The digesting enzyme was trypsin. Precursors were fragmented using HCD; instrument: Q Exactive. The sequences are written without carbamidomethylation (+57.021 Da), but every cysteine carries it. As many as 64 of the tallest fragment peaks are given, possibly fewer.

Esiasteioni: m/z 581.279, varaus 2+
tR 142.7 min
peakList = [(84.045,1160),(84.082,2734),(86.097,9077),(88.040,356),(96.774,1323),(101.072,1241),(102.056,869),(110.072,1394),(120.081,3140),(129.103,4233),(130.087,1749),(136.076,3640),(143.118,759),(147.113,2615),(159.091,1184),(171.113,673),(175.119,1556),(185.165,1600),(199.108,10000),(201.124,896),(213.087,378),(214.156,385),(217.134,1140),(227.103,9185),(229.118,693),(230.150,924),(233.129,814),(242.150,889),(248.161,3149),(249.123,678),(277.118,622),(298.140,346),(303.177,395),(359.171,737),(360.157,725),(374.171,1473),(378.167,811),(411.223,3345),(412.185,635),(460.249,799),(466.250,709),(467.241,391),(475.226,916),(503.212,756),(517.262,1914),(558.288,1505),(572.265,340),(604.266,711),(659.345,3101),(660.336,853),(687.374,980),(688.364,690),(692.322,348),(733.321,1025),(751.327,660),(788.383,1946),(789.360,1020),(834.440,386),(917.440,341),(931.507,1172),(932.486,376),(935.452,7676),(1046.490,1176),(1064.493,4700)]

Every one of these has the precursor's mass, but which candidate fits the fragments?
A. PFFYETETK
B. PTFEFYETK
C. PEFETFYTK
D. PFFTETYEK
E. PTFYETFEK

Option C, PEFETFYTK. Per candidate, the matched b and y ions number 4 for A, 5 for B, 13 for C, 3 for D and 3 for E.

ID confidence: near certain
Ion assignments: y1 at 147.11 | y2 at 248.16 | y3 at 411.22 | y4 at 558.29 | y5 at 659.35 | y6 at 788.38 | y7 at 935.45 | y8 at 1064.49 | b2 at 227.10 | b3 at 374.17 | b4 at 503.21 | b5 at 604.27 | b6 at 751.33 | y1-H2O at 129.10 | y1-NH3 at 130.09 | y2-H2O at 230.15 | y7-H2O at 917.44 | y8-H2O at 1046.49 | b6-H2O at 733.32 | a2 at 199.11 | int. TF at 249.12 | int. EF at 277.12 | int. FET-H2O at 360.16 | int. FET at 378.17 | int. TFY at 412.19 | immonium E-H2O at 84.05 | immonium K-NH3 at 84.08 | immonium E at 102.06 | immonium F at 120.08 | immonium Y at 136.08